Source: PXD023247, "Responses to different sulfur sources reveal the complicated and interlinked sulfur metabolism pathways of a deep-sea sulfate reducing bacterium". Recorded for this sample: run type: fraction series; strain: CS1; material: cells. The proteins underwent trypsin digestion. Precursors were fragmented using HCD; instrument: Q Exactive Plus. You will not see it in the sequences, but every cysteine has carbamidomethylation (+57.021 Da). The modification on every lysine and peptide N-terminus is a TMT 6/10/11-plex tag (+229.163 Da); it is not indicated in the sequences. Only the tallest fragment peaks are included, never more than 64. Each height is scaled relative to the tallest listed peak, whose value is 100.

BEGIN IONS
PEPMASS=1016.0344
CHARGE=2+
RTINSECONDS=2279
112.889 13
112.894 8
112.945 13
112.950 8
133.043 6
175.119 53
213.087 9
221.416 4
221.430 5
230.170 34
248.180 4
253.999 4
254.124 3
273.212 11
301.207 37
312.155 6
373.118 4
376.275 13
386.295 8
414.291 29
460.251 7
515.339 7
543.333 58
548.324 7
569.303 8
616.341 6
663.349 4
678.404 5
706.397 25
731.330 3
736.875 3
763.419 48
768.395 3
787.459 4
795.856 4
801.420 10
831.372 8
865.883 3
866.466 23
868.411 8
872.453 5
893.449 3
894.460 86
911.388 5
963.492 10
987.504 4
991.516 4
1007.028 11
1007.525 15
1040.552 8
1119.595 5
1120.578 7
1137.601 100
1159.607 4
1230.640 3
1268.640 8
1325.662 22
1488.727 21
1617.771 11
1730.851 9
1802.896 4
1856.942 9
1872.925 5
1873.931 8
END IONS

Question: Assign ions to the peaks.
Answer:
175.12,y1
460.25,y4
616.34,y6
801.42,y8
872.45,y9
1040.55,y11
1137.60,y12
569.30,y12^2+
1268.64,y13
1325.66,y14
1488.73,y15
1617.77,y16
1730.85,y17
301.21,b1
414.29,b2
543.33,b3
706.40,b4
763.42,b5
894.46,b6
991.52,b7
1159.61,b9
1230.64,b10
1856.94,b17
1119.60,y12-H2O
1120.58,y12-NH3
273.21,a1
386.30,a2
515.34,a3
678.40,a4
866.47,a6
1007.03,prec-H2O^2+
1007.53,prec-NH3^2+
230.17,whole tag

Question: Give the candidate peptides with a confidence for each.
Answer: ALEYGMPPAAGQGVGIDR (99%)